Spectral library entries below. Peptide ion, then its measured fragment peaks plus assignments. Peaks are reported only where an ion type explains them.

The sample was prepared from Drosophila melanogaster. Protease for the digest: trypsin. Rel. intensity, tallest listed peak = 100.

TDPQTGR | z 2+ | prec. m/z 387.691
175.121/42.8% y1+
189.089/33.2% a2+
217.085/16.4% b2+
232.142/11.5% y2+
271.144/20.2% y5-NH3++
279.657/40.9% y5++
333.192/30.5% y3+
443.237/13.2% y4-H2O+
444.225/26.1% y4-NH3+
461.252/56.8% y4+
558.306/100.0% y5+
Assignment confidence: 0.95

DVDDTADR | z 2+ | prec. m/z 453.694
175.120/30.3% y1+
187.109/100.0% a2+
215.104/8.9% b2+
462.234/28.2% y4+
577.262/16.9% y5+
674.279/5.2% y6-H2O+
675.266/4.1% y6-NH3+
692.288/59.3% y6+
Assignment confidence: 0.95

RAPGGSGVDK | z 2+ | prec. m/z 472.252
129.103/77.8% y1-H2O+
130.087/45.5% y1-NH3+
147.114/68.7% y1+
200.153/4.7% a2+
211.121/8.4% b2-NH3+
226.121/19.8% int APG
228.148/10.7% b2+
244.131/14.3% y2-H2O+
245.116/8.8% y2-NH3+
254.638/8.1% b6-H2O++
262.143/75.2% y2+
283.148/9.4% b7-H2O++
358.685/5.7% y8++
418.229/5.0% y4+
439.246/7.7% b5+
463.251/8.6% precursor-H2O++
463.748/8.9% precursor-NH3++
498.280/6.2% a6+
508.267/6.9% b6-H2O+
526.279/9.4% b6+
555.306/15.5% a7+
566.274/6.5% b7-NH3+
583.301/97.8% b7+
654.375/100.0% a8+
682.371/39.0% b8+
716.364/9.7% y8+
780.379/7.4% b9-NH3+
797.398/67.4% b9+
Assignment confidence: 0.99

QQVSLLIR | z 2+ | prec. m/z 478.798
173.129/4.1% int SL-CO
175.119/33.5% y1+
187.108/4.5% int VS
201.124/5.2% int SL
227.177/4.9% int LL
239.114/28.1% b2-H2O+
240.098/41.0% b2-NH3+
257.125/7.9% b2+
271.177/10.4% y2-NH3+
288.204/16.6% y2+
314.207/4.4% int SLL
338.186/5.6% b3-H2O+
339.169/3.8% b3-NH3+
401.288/30.0% y3+
426.199/4.7% b4-NH3+
469.795/53.0% precursor-H2O++
514.373/23.5% y4+
538.298/5.5% b5-H2O+
583.393/5.7% y5-H2O+
601.405/100.0% y5+
700.474/80.4% y6+
811.502/4.3% y7-NH3+
828.526/6.0% y7+
Assignment confidence: 0.99

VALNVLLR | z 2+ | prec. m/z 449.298
143.118/35.6% a2+
171.113/39.8% b2+
175.119/100.0% y1+
500.359/34.4% y4+
614.407/48.8% y5+
727.488/58.4% y6+
798.518/42.8% y7+
Assignment confidence: 0.98